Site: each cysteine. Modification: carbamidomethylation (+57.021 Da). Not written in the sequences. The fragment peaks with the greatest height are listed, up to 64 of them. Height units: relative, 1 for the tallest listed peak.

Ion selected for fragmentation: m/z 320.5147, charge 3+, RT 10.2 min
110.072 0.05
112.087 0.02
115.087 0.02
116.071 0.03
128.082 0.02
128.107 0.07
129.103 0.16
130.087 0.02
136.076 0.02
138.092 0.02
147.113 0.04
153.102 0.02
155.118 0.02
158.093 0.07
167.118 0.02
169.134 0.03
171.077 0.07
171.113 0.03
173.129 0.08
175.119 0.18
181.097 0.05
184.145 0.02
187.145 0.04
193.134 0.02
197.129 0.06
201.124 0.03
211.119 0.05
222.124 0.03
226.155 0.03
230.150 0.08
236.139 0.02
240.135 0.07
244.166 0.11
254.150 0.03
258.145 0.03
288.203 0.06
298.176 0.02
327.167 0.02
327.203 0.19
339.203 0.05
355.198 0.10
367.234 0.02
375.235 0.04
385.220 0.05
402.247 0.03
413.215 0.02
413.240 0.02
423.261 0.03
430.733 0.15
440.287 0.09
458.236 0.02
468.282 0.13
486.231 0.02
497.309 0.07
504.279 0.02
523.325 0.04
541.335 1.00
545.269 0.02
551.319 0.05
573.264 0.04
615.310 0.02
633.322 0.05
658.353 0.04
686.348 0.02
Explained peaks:
  112.087 immonium R-NH3
  153.102 b2-H2O
  158.093 y1-NH3
  171.113 b2
  175.119 y1
  288.203 y2
  375.235 y3
  430.733 y7 2+
  504.279 y4
  615.310 y5-H2O
  633.322 y5
Sequence: VAREESLR, 0.99
Precursor mass error: +2.8 ppm
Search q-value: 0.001
Protein's organism: Mus musculus
Measured neutral mass: 958.522 Da
Order not shown by the fragments: none

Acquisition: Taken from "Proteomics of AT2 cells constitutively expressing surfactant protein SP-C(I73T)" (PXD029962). The analysed material came from Mus musculus. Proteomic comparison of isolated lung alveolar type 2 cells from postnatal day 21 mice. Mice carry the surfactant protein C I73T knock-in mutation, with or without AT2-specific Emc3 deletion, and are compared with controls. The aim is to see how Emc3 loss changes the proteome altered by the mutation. Recorded for this sample: strain: C57BL/6J; material: isolated lung alveolar type 2 cells; genotype: Sftpc I73T knock-in (I73T/CreERT). Proteins were proteolysed with trypsin. The measurements used Q Exactive HF as the mass spectrometer and HCD for fragmentation.